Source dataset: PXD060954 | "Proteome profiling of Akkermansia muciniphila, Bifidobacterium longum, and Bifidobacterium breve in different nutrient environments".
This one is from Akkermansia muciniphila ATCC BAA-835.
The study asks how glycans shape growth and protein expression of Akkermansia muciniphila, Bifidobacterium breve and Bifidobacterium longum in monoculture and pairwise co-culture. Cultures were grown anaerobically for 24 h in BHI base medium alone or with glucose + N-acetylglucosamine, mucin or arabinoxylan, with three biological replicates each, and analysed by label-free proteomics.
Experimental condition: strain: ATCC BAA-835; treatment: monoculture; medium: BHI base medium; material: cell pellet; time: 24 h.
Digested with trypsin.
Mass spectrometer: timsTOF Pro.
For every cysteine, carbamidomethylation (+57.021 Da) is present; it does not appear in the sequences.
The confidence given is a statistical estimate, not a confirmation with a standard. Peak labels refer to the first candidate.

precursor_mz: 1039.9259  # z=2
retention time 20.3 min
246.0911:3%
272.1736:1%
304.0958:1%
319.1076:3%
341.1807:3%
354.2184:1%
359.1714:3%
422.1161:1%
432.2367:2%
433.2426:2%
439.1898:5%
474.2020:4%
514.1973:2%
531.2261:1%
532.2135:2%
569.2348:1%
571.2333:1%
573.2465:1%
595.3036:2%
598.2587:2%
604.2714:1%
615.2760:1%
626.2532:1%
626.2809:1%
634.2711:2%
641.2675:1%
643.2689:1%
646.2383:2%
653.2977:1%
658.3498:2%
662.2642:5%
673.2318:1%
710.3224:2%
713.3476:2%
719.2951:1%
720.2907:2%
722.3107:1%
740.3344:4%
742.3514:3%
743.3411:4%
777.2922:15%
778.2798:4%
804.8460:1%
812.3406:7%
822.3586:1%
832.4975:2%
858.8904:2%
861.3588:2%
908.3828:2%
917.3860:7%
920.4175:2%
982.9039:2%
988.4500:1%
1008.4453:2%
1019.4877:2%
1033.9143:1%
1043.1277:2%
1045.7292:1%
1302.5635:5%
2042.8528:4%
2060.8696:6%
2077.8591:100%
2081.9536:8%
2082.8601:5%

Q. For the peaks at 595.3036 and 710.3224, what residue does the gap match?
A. For a gap of 115.0188, the match is aspartate (D), with residue mass 115.0269.

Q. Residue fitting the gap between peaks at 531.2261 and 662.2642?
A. The gap is 131.0381, which matches methionine (M), residue mass 131.0405.

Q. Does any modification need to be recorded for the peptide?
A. No reportable modification.

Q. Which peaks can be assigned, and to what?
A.
mz,ion
246.0911,b2
304.0958,DGM internal
359.1714,b3
432.2367,y3
474.2020,b4
514.1973,b5-NH3
531.2261,b5
595.3036,y4
634.2711,a6
643.2689,y11-NH3²⁺
662.2642,b6
710.3224,y5
777.2922,b7
908.3828,y16-H2O²⁺
917.3860,y16²⁺
982.9039,y17²⁺
1302.5635,y11

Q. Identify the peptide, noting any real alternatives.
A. NMLDGMDPGTSSYDYWAR
Certainty: 0.99